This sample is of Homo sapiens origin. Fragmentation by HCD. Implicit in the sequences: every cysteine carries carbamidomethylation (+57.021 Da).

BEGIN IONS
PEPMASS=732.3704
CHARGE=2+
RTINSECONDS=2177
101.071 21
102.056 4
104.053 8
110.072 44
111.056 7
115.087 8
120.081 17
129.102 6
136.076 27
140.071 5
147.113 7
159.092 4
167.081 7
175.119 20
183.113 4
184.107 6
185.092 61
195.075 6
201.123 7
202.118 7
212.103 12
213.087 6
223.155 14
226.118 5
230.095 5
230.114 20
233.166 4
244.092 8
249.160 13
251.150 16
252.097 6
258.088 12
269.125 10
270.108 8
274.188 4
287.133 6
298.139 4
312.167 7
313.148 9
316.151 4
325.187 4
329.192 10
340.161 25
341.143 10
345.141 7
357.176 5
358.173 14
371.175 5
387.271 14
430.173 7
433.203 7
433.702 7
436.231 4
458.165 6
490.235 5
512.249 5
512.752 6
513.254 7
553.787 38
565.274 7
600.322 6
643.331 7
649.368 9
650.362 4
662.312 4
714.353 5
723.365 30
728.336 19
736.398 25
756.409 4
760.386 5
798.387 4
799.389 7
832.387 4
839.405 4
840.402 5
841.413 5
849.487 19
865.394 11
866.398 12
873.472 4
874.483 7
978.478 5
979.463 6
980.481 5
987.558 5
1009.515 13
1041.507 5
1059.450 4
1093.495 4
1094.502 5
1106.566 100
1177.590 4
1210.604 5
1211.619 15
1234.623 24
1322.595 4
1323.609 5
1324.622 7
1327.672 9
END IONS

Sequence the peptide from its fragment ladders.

Given a precursor m/z of 732.3704 and a charge of 2+, the neutral mass equals 1462.726 Da.

y ladder, starting at 19.018 for water plus a proton, read from the C-terminus:
y1 175.119: +156.101 = R
y2 274.188: +99.069 = V
y3 387.271: +113.083 = L/I
y5 649.368: +262.097 = perhaps D + F, or M + M (order unknown)
y6 736.398: +87.030 = S
y7 849.487: +113.089 = L/I
y8 1009.515: +160.028 = C(+57.02)
y9 1106.566: +97.051 = P
y ion 1234.623: +128.057 = perhaps Q, or A + G (order unknown)
From: last y ion; to: whole peptide (MH+); difference: 229.11 = perhaps Q + T (order unknown)

b series, read from the N-terminus, beginning at a proton (1.007):
b2 230.114: +229.107 = perhaps Q + T (order unknown)
b3 287.133: +57.019 = G
b4 358.173: +71.040 = A
b ion 728.336: +370.163 = a gap that this step does not resolve

What the steps support is (229.107 Da)GAPCLS(262.097 Da)LVR; they leave the rest open. Leu and Ile weigh the same, so both are written L.

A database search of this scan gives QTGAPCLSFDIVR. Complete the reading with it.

QT accounts for the 229.107 gap (calc. 229.106).
FD accounts for the 262.097 gap (calc. 262.095).
Its calculated mass is 1462.724 Da, and the precursor gives 1462.726.

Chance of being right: 99%
Fragment annotation:
- 175.119: y1+ +R
- 274.188: y2+ +V
- 387.271: y3+ +I
- 649.368: y5+ +FD
- 736.398: y6+ +S
- 849.487: y7+ +L
- 1009.515: y8+ +C
- 1106.566: y9+ +P
- 553.787: y9++
- 1234.623: y11+ +GA
- 230.114: b2+ +QT
- 287.133: b3+ +G
- 358.173: b4+ +A
- 728.336: b7+ +PCL
- 212.103: b2-H2O+
- 213.087: b2-NH3+
- 269.125: b3-H2O+
- 270.108: b3-NH3+
- 340.161: b4-H2O+
- 341.143: b4-NH3+
- 1059.450: b10-H2O+
- 101.071: a1+
- 202.118: a2+
- 723.365: p-H2O++
- 183.113: int(LS-H2O)
- 201.123: int(LS)
- 226.118: int(GAP)
- 230.095: int(PC-CO)
- 258.088: int(PC)
- 371.175: int(PCL)
- 120.081: imm(F)